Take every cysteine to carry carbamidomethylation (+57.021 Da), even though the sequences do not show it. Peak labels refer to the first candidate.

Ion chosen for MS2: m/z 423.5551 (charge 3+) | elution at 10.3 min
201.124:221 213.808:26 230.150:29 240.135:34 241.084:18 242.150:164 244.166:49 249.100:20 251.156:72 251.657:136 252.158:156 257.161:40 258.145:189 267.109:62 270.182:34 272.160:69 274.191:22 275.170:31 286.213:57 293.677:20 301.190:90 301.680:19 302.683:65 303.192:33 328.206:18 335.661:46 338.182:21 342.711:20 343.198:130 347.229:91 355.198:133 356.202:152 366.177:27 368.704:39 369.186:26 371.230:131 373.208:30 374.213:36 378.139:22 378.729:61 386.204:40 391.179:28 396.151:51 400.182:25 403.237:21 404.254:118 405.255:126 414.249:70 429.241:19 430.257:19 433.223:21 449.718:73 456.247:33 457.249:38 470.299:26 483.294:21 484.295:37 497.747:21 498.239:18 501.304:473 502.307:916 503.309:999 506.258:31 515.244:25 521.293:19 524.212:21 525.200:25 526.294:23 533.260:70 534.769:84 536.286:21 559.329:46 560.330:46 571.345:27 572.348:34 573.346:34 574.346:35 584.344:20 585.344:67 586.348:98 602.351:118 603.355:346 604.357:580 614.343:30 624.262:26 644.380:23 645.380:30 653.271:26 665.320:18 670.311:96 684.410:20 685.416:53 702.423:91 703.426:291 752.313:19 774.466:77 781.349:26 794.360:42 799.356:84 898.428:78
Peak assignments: 275.170 (y(2) +QK); 533.260 (y(4) +EE); 670.311 (y(5) +H); 335.661 (y(5) 2+); 799.356 (y(6) +E); 400.182 (y(6) 2+); 898.428 (y(7) +V); 449.718 (y(7) 2+); 506.258 (y(8) 2+ +I); 534.769 (y(9) 2+ +G); 258.145 (b(2) +K(+72.02)G); 371.230 (b(3) +I); 470.299 (b(4) +V); 368.704 (b(6) 2+ +EH); 433.223 (b(7) 2+ +E); 497.747 (b(8) 2+ +E); 257.161 (y(2)-H2O); 386.204 (y(3)-H2O); 515.244 (y(4)-H2O); 781.349 (y(6)-H2O); 391.179 (y(6)-H2O 2+); 240.135 (b(2)-H2O); 230.150 (a(2))
Best hit: K(+72.02)GIVEHEEQK (tentative)
Measured neutral mass: 1267.643 Da

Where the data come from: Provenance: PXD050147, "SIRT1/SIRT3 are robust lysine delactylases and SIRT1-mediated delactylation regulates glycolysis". Sample organism: Homo sapiens. Experimental condition: strain: HepG2; material: cells; health: hepatoblastoma; genotype: SIRT1 knockout; extract: lysine lactylation peptide enrichment (pan anti-Kla). Proteolytic enzyme: trypsin. Acquisition: HCD on Q Exactive HF.